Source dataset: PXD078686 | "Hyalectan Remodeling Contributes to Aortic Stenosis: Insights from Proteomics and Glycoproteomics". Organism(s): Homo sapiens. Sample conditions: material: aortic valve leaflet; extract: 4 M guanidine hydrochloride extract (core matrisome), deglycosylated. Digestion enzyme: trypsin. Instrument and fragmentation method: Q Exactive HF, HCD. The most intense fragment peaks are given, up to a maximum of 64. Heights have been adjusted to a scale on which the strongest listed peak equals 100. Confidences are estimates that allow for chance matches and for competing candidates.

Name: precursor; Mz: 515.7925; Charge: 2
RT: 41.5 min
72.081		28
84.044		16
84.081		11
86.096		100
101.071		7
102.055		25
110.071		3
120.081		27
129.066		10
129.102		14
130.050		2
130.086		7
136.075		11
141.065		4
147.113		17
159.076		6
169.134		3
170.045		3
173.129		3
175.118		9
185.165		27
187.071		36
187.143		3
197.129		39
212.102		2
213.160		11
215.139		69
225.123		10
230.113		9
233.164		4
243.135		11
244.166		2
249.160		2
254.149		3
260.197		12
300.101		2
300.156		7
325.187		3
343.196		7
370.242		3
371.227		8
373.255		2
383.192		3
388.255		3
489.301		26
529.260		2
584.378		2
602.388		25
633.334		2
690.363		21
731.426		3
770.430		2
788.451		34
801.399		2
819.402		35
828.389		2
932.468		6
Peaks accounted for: y1 +K at 147.113, y2 +L at 260.197, y3 +Q at 388.255, y4 +T at 489.301, y5 +L at 602.388, y6 +E at 731.426, y7 +G at 788.451, b2 +EI at 243.135, b3 +G at 300.156, y1-H2O at 129.102, y1-NH3 at 130.086, y3-H2O at 370.242, y3-NH3 at 371.227, y5-H2O at 584.378, b2-H2O at 225.123, a1 at 102.055, a2 at 215.139, internal GE-CO at 159.076, internal GE at 187.071, internal TQ-H2O at 212.102, internal TQ at 230.113, internal LTQ-H2O at 325.187, internal LTQ at 343.196, imm E-H2O at 84.044, imm K-NH3 at 84.081, imm L/I at 86.096, imm Q at 101.071
Interpretation: EIGELTQLK - firm
Modified residues: none
Monoisotopic mass: 1029.5706 Da
Bond coverage: 7 of 8
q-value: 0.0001
Source protein: Ras suppressor protein 1 (RSU1, Q15404)
Location: 175-183
Protein's organism: Homo sapiens
Precursor neutral mass: 1029.570 Da